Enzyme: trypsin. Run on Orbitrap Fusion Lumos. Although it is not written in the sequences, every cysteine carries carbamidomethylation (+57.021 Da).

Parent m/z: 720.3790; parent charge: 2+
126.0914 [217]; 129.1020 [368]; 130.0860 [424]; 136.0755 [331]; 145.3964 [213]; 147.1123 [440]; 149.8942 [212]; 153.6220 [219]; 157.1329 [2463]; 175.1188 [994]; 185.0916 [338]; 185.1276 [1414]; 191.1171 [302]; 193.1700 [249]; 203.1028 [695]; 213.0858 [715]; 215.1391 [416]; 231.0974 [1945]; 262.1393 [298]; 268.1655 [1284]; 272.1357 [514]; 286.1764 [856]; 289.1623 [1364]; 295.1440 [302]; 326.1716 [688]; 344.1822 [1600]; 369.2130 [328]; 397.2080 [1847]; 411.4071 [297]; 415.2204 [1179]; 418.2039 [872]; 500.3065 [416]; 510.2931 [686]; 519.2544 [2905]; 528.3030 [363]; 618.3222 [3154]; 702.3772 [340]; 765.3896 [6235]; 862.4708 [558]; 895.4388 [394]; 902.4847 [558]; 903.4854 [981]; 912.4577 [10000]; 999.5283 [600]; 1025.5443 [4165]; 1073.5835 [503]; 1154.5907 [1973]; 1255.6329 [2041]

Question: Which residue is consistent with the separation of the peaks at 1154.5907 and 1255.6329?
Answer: The gap comes to 101.0422. The residue that fits is threonine (T), residue mass 101.0477.

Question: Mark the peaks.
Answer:
  157.1329 a2+
  175.1188 y1+
  185.1276 b2+
  203.1028 internal TE-CO
  213.0858 internal TE-H2O
  215.1391 internal LT
  231.0974 internal TE
  268.1655 b3-H2O+
  272.1357 y2-NH3+
  286.1764 b3+
  289.1623 y2+
  295.1440 internal FF
  326.1716 internal LTE-H2O
  344.1822 internal LTE
  397.2080 b4-H2O+
  415.2204 b4+
  418.2039 y3+
  500.3065 a5+
  510.2931 b5-H2O+
  519.2544 y4+
  528.3030 b5+
  618.3222 y5+
  765.3896 y6+
  895.4388 y7-NH3+
  912.4577 y7+
  1025.5443 y8+
  1154.5907 y9+
  1255.6329 y10+

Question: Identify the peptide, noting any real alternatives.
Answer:
1) ALTELFFVTENR - 99%

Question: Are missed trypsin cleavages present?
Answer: Missed sites: 0.